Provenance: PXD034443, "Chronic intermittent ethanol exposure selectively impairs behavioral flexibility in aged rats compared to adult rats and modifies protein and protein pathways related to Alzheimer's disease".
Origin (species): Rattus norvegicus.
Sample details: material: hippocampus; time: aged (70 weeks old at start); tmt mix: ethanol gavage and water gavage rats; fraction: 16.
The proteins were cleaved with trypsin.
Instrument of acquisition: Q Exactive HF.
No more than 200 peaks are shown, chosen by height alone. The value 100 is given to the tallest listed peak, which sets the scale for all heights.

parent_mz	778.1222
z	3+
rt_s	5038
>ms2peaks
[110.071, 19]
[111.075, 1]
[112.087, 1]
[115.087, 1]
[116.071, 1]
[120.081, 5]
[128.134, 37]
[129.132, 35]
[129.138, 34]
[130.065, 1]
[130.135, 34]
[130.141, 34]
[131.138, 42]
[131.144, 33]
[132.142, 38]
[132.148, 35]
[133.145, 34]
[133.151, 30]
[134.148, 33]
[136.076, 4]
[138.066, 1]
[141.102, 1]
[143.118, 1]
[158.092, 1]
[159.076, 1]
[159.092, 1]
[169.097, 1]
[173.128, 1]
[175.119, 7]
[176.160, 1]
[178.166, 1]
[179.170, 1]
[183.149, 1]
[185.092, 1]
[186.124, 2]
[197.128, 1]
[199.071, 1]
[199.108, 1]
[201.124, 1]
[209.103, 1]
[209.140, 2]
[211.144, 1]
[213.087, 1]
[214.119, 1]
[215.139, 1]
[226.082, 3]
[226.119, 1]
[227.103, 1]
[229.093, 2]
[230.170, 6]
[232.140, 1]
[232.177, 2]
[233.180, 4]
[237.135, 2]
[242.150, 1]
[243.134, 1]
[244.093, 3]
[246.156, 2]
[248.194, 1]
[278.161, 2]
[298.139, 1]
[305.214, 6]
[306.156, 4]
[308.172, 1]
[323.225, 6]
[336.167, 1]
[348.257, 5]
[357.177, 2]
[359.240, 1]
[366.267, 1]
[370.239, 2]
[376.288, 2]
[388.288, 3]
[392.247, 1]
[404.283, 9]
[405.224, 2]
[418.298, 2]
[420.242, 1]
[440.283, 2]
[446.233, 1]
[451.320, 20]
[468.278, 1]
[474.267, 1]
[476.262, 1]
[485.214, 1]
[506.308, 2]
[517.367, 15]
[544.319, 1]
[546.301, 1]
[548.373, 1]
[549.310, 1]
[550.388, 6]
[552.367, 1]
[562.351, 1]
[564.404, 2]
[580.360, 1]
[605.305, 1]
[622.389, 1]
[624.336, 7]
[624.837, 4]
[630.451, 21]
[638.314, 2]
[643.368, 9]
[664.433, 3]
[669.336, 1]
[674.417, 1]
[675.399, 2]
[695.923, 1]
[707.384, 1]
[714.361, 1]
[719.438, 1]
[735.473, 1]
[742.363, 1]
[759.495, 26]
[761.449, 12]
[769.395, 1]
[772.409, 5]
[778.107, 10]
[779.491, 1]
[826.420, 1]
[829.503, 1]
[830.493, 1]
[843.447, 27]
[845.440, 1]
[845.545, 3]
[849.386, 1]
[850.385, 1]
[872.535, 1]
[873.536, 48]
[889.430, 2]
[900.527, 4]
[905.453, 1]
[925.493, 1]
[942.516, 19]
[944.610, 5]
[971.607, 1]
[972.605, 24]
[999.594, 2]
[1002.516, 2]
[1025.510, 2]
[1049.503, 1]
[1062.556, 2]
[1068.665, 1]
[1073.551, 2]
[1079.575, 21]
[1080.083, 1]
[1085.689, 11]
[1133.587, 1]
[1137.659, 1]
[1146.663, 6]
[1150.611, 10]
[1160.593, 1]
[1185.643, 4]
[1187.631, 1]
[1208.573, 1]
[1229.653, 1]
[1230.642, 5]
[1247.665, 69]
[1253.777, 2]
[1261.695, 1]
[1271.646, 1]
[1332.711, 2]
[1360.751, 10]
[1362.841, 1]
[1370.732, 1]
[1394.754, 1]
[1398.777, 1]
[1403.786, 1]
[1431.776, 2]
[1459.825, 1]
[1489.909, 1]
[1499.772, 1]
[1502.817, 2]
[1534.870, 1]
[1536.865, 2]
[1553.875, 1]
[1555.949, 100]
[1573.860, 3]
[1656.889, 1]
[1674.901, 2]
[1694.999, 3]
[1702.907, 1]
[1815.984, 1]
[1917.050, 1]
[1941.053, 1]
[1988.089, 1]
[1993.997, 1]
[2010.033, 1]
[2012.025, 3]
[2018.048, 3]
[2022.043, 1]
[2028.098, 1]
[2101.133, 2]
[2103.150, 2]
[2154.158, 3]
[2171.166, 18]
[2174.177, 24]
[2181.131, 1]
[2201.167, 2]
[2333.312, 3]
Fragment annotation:
y1: 175.119
y2: 246.156
y3: 359.240
y4: 506.308
y5: 643.368
y6: 772.409
y7: 843.447
y8: 942.516
y9: 1079.575
y10: 1150.611
y11: 1247.665
y11(2+): 624.336
y12: 1360.751
y13: 1459.825
y14: 1573.860
y15: 1702.907
y16: 1815.984
b1: 404.283
b2: 517.367
b3: 630.451
b4: 759.495
b5: 873.536
b6: 972.605
b7: 1085.689
b9: 1253.777
b10(2+): 695.923
b11: 1489.909
y1-NH3: 158.092
y7-NH3: 826.420
y8-NH3: 925.493
y9-NH3: 1062.556
y10-NH3: 1133.587
y11-H2O: 1229.653
y11-NH3: 1230.642
b7-NH3: 1068.665
a1: 376.288
a5: 845.545
a6: 944.610
int. PA-CO: 141.102
int. PA: 169.097
int. LP-CO: 183.149
int. NV-CO: 186.124
int. AH: 209.103
int. HV-CO: 209.140
int. LP: 211.144
int. NV: 214.119
int. LE-CO: 215.139
int. EN-H2O: 226.082
int. HV: 237.135
int. LE: 243.134
int. EN: 244.093
int. PAH: 306.156
int. AHV: 308.172
int. LEN: 357.177
int. PAHV: 405.224
int. PAHVA: 476.262
int. AEHF: 485.214
int. PAHVAE: 605.305
immonium H: 110.071
immonium R-NH3: 112.087
immonium F: 120.081
whole tag: 305.214
reporter: 128.134
reporter: 129.132
reporter: 129.138
reporter: 130.135
reporter: 130.141
reporter: 131.138
reporter: 131.144
reporter: 132.142
reporter: 132.148
reporter: 133.145
reporter: 133.151
reporter: 134.148
immonium H 13C: 111.075
y11(2+) 13C: 624.837
Possible identities:
#1 [+304.2071]-VLLENVLPAHVAEHFLAR, high
Mods: a TMTpro tag on the N-terminus
Monoisotopic mass: 2331.3388 Da
Mass error: +2.6 ppm
Explained intensity: 71%
Backbone bonds with an ion: 17 of 17
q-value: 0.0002
Source protein: Adenylate cyclase type 2 (Adcy2, P26769)
Location: 853-870
Protein's organism: Rattus norvegicus
Measured neutral mass: 2331.345 Da
Residues whose order the peaks leave open: none
Likely also present: [+304.2071]-SMDK[+304.2071]DFVAATIQAIGR (3+), giving y2 232.140, y5 544.319, b3 638.314, y9 900.527, y10 999.594, y11 1146.663, b5 1185.643, y12 1261.695, b6 1332.711, b7 1431.776, b8 1502.817, b10 1674.901